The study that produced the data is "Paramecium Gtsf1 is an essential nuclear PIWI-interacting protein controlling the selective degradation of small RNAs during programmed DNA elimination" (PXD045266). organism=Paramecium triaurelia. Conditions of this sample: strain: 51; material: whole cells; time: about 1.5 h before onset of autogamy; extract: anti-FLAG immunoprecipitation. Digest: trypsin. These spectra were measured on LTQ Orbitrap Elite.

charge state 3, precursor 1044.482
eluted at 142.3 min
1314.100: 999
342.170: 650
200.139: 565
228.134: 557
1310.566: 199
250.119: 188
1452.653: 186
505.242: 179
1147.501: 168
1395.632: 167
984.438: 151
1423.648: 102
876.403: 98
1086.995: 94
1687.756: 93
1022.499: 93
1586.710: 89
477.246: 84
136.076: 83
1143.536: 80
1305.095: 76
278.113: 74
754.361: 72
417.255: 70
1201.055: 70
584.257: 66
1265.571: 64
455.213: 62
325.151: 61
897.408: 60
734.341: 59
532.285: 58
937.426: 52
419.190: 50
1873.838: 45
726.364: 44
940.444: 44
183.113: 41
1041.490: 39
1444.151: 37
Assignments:
y3 +KNR 417.255
y4 +D 532.285
y6 +SD 734.341
y7 +Y 897.408
y8 +S 984.438
y9 +Y 1147.501
y10 +Y 1310.566
y11 +L 1423.648
y12 +Y 1586.710
y13 +T 1687.756
y14 +W 1873.838
y14^2 937.426
y17^2 +EGL 1086.995
y18^2 +I 1143.536
y19^2 +D 1201.055
y20^2 +E 1265.571
y21^2 +P 1314.100
y22^2 +Y 1395.632
y23^2 +N 1452.653
b2 +NI 228.134
b4 +NY 505.242
y21-H2O^2 1305.095
y23-NH3^2 1444.151
b3-NH3 325.151
a2 200.139
a4 477.246
internal NY-CO 250.119
internal NY 278.113
internal PEDI 455.213
internal PEDIE 584.257
immonium Y 136.076
Matches: {"NINYPEDIEGLWTYLYYSYSDDKNR": "high"}
Mods: none | Elemental formula: C143H199N33O47 | Calculated monoisotopic mass: 3130.4196 Da | Matched intensity: 81% | Observed mass: 3130.424 Da | Order not shown by the fragments: N1-I2, E9-L11, S20-D21, K23-R25